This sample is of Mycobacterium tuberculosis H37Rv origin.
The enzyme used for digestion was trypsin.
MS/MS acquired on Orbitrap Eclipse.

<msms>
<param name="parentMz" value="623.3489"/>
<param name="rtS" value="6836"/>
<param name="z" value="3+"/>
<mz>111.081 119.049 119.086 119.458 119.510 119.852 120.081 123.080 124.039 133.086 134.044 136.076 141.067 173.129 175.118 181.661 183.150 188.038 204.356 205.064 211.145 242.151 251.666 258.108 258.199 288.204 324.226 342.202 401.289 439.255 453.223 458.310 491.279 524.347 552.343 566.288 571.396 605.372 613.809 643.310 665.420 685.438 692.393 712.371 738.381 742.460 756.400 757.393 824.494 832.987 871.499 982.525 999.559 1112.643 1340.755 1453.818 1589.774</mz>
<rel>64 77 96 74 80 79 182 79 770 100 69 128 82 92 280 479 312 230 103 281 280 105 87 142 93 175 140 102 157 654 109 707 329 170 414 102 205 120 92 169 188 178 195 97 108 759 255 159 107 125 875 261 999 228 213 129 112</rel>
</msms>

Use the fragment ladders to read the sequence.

Precursor m/z 623.3489 at 3+ works out to 1867.025 Da neutral mass.

Stepping through the y ions from the C-terminus, beginning from water plus a proton (19.018):
y1 175.118: +156.100 = R
y2 288.204: +113.086 = L/I
y3 401.289: +113.085 = L/I
y4 458.310: +57.021 = G
y5 571.396: +113.086 = L/I
y6 685.438: +114.042 = N
y7 742.460: +57.022 = G
y8 871.499: +129.039 = E
y9 999.559: +128.060 = Q
y10 1112.643: +113.084 = L/I
y12 1340.755: +228.112 = a gap that could be D + L/I, or E + V, or M + P
From the end of the y ladder to the whole peptide (MH+): 527.28 = an unread stretch

b ladder, read from the N-terminal end, beginning with a proton (1.007):
b2 205.064: +204.057 = a gap that could be G + M(+15.99)
b ion 643.310: +438.246 = an unread stretch
b ion 756.400: +113.090 = L/I

Between the cleavages of b 205.064 and y 1340.755, by the precursor mass: 323.22 = an unread stretch
Between the cleavages of b 643.310 and y 1340.755, by the precursor mass: 115.03 = D

Combined: (204.057 Da)(323.22 Da)DLLQEGNLGLLR. These steps give only the mass of each gap. I and L are not distinguished.

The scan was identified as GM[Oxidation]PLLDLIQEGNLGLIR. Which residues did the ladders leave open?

GM[Oxidation] weighs 204.057, for the gap of 204.057.
PLL weighs 323.221, for the gap of 323.22.
Whole peptide: calculated 1867.024 Da, measured 1867.025.

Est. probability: 99%
Annotated peaks: y1 (175.118) | y2 (288.204) | y3 (401.289) | y4 (458.310) | y5 (571.396) | y6 (685.438) | y7 (742.460) | y8 (871.499) | y9 (999.559) | y10 (1112.643) | y12 (1340.755) | b2 (205.064) | b6 (643.310) | b7 (756.400) | y9-NH3 (982.525) | y9-H2O(2+) (491.279) | b2-CH4SO (141.067) | b7-H2O (738.381) | int. PL-CO (183.150) | int. PL (211.145) | int. IQ (242.151) | int. QE (258.108) | int. PLL (324.226) | int. LLD (342.202) | int. PLLD (439.255) | int. PLLDL (552.343) | int. PLLDLI (665.420)